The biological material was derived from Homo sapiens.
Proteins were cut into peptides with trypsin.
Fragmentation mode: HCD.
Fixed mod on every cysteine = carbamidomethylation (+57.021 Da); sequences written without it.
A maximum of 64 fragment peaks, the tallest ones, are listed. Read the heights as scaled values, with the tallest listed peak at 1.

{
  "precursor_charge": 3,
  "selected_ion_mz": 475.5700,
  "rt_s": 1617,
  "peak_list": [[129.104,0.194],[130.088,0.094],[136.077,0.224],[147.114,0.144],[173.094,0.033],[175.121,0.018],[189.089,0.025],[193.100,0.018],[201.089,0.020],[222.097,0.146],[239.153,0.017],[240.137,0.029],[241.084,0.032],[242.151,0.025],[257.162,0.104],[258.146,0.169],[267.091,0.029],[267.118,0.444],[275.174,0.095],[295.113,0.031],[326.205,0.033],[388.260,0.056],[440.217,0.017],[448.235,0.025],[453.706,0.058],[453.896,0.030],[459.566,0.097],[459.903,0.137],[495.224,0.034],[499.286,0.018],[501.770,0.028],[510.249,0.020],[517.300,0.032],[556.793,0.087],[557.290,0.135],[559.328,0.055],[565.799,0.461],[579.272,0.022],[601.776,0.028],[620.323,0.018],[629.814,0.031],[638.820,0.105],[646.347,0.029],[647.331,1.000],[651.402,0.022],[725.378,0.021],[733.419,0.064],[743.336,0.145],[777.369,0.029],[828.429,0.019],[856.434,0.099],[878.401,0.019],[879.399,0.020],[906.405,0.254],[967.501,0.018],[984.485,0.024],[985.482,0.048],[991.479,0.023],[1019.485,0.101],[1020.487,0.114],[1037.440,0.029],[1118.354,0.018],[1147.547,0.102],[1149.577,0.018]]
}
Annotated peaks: y1+ +K = 147.114; y2+ +Q = 275.174; y3+ +I = 388.260; y4+ +E = 517.300; y5+ +E = 646.347; y8++ +RAE = 501.770; y9++ +Q = 565.799; y10++ +Y = 647.331; b2+ +MY = 295.113; b4+ +QR = 579.272; b8+ = 1037.440; y1-H2O+ = 129.104; y1-NH3+ = 130.088; y2-H2O+ = 257.162; y2-NH3+ = 258.146; y4-H2O+ = 499.286; y9-H2O++ = 556.793; y9-NH3++ = 557.290; y10-NH3++ = 638.820; a2+ = 267.118; internal-AE-CO = 173.094; internal-AE = 201.089; internal-IQ = 242.151; internal-YQR = 448.235; immonium Y = 136.077
Suggested sequence: MYQRAEEEIQK, almost certain
Mods: none | Molecular formula: C60H97N17O21S | Bond coverage: 9 of 10 | Protein: GTPase IMAP family member 4 (GIMAP4, Q9NUV9) | Species: Homo sapiens | Neutral mass: 1423.688 Da